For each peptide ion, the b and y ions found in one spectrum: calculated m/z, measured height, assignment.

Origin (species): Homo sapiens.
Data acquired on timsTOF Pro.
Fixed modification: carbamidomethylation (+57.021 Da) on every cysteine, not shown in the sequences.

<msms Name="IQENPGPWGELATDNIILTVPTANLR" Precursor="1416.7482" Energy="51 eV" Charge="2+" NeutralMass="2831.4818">
<mass_to_charge>402.246 485.235 574.331 582.288 639.310 671.383 770.452 871.500 922.442 984.584 1097.668 1108.506 1221.590 1292.627</mass_to_charge>
<I>42 33 33 31 60 100 35 40 17 13 35 7 19 8</I>
<ann>"y3" "b4" "y5" "b5" "b6" "y6" "y7" "y8" "b8" "y9" "y10" "b10" "b11" "b12"</ann>
</msms>

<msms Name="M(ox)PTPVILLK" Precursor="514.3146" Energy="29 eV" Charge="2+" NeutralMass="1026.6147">
<mass_to_charge>245.095 260.197 346.143 373.281 486.365 542.264 585.433 655.348 682.486 768.432 783.534 880.587 881.516</mass_to_charge>
<I>58 59 28 62 93 26 53 36 100 34 34 55 27</I>
<ann>"b2" "y2" "b3" "y3" "y4" "b5" "y5" "b6" "y6" "b7" "y7" "y8" "b8"</ann>
</msms>

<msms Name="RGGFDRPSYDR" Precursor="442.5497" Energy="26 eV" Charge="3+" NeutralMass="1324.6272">
<mass_to_charge>319.151 345.178 393.704 397.201 418.220 437.220 518.752 528.249 533.247 540.241 556.760 576.265 585.270 637.294 689.348</mass_to_charge>
<I>24 36 61 55 28 40 63 65 54 44 54 43 100 98 47</I>
<ann>"y5^2" "b6^2" "b7^2" "y6^2" "b4" "b8^2" "b9^2" "y8^2" "b5" "y4" "y9^2" "b10^2" "y10^2" "y5" "b6"</ann>
</msms>

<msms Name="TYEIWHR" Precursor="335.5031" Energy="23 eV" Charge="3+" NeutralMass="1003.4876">
<mass_to_charge>265.118 306.174 312.178 394.161 498.257 611.341 740.384</mass_to_charge>
<I>72 41 65 57 89 100 48</I>
<ann>"b2" "y4^2" "y2" "b3" "y3" "y4" "y5"</ann>
</msms>

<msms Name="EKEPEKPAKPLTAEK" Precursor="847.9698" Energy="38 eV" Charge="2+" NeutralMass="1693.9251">
<mass_to_charge>347.193 387.187 448.240 613.283 658.377 741.378 857.509 909.468 954.562 1037.563 1082.657 1134.615 1308.752</mass_to_charge>
<I>71 50 60 61 31 100 67 54 56 14 29 54 47</I>
<ann>"y3" "b3" "y4" "b5" "y6" "b6" "y8" "b8" "y9" "b9" "y10" "b10" "y12"</ann>
</msms>

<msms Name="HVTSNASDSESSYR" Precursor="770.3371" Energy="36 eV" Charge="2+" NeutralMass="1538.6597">
<mass_to_charge>237.135 338.182 425.214 512.246 539.257 610.294 697.326 728.321 812.353 930.380 1001.417 1115.460 1202.492 1303.540</mass_to_charge>
<I>100 35 49 52 53 63 24 73 39 61 25 41 24 48</I>
<ann>"b2" "y2" "y3" "y4" "b5" "b6" "b7" "y6" "b8" "y8" "y9" "y10" "y11" "y12"</ann>
</msms>

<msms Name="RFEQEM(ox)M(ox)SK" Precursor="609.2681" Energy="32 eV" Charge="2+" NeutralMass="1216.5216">
<mass_to_charge>304.177 381.180 433.219 528.216 561.278 690.321 837.356 984.391 1071.423</mass_to_charge>
<I>46 62 100 29 50 94 12 15 77</I>
<ann>"b2" "y3" "b3" "y4" "b4" "b5" "b6" "b7" "b8"</ann>
</msms>

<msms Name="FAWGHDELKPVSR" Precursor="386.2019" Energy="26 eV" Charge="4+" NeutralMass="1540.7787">
<mass_to_charge>262.151 361.219 405.192 458.272 540.793 586.367 828.494 943.521</mass_to_charge>
<I>51 87 57 45 100 23 60 26</I>
<ann>"y2" "y3" "b3" "y4" "y9^2" "y5" "y7" "y8"</ann>
</msms>